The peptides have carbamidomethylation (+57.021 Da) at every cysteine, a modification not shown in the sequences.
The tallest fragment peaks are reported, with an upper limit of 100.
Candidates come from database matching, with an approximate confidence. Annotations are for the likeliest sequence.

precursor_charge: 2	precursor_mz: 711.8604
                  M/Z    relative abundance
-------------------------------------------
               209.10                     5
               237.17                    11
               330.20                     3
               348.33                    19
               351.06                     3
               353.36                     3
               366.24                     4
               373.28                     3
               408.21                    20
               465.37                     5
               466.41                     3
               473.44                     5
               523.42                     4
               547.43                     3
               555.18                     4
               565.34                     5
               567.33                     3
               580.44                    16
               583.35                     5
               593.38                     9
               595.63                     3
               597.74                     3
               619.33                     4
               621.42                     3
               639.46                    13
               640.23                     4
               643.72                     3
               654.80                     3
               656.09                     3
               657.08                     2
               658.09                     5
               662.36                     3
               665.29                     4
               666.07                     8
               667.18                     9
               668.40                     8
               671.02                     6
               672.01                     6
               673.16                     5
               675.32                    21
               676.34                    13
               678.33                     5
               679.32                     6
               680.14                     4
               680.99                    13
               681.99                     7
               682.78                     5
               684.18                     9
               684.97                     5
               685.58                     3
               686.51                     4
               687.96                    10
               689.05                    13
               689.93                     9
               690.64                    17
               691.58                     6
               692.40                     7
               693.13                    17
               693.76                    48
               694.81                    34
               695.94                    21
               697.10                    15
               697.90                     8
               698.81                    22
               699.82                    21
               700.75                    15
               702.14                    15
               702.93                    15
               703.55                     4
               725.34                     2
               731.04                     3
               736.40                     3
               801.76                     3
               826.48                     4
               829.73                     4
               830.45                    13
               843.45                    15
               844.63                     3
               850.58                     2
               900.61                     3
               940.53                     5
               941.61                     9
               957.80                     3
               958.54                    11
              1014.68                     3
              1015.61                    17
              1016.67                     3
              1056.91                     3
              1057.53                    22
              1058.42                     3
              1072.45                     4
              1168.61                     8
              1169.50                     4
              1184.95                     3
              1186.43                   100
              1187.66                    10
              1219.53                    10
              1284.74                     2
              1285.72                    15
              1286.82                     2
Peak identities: {"y8+": 830.45, "y9+ +Q": 958.54, "y10+ +V": 1057.53, "y11+ +E": 1186.43, "y12+ +V": 1285.72, "b2+ +HV": 237.17, "b3+ +E": 366.24, "b4+ +V": 465.37, "b5+ +Q": 593.38, "y9-H2O+": 940.53, "y11-H2O+": 1168.61, "b3-H2O+": 348.33, "a2+": 209.10, "a5+": 565.34, "y10+ isotope": 1058.42, "y12+ isotope": 1286.82}
Ranking:
1. HVEVQLMGDGFGK(+6) (almost certain)
Modified residues: a heavy SILAC label on K13; Monoisotopic mass: 1421.7069 Da; Precursor mass error: -0.4 ppm; Intensity explained: 26%; Bonds covered: 5 of 12; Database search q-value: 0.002; Protein's organism: Saccharomyces cerevisiae

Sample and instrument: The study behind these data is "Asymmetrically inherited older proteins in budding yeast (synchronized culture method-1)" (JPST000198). The sample was prepared from Saccharomyces cerevisiae. Digestion of the proteins employed trypsin. Tandem mass spectra were obtained on LTQ Orbitrap. Fragment m/z values are accurate only to about 0.5.